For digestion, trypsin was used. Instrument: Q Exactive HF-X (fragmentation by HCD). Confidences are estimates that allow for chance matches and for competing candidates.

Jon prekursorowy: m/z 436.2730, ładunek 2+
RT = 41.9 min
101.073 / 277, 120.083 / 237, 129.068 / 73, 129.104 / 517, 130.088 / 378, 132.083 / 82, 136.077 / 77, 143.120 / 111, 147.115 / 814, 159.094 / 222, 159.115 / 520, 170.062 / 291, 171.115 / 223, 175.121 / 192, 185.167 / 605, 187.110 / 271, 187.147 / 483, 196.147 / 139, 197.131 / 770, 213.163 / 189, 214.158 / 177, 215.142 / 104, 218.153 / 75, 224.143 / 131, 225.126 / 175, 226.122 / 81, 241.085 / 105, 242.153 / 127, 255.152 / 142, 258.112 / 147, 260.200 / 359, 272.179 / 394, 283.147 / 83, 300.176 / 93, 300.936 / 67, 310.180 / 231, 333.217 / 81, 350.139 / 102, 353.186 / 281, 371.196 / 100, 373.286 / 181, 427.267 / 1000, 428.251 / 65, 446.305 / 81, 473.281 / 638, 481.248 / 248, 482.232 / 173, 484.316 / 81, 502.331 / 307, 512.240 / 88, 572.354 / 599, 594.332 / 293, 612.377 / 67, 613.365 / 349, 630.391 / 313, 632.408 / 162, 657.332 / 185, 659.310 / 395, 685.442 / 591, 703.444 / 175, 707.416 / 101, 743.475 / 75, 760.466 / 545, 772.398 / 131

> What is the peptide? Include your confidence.
QLQELLK (confidence 99%)

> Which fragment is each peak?
101.07 -> a1; 129.10 -> y1-H2O; 130.09 -> y1-NH3; 147.12 -> y1; 214.16 -> a2; 224.14 -> b2-H2O; 225.13 -> b2-NH3; 242.15 -> b2; 260.20 -> y2; 353.19 -> b3-NH3; 371.20 -> internal LQE; 373.29 -> y3; 427.27 -> precursor-H2O^2+; 481.25 -> b4-H2O; 482.23 -> b4-NH3; 484.32 -> y4-H2O; 502.33 -> y4; 594.33 -> b5-H2O; 612.38 -> y5-H2O; 613.37 -> y5-NH3; 630.39 -> y5; 707.42 -> b6-H2O; 743.48 -> y6

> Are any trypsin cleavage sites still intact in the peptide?
Missed cleavages: none.

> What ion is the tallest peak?
m/z 427.267 is due to precursor-H2O^2+, that is, the whole peptide after loss of water.

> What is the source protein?
PhoH-like protein (RAK27_04865, A0AAW9JN08, Carnobacterium maltaromaticum), residues 66 to 72.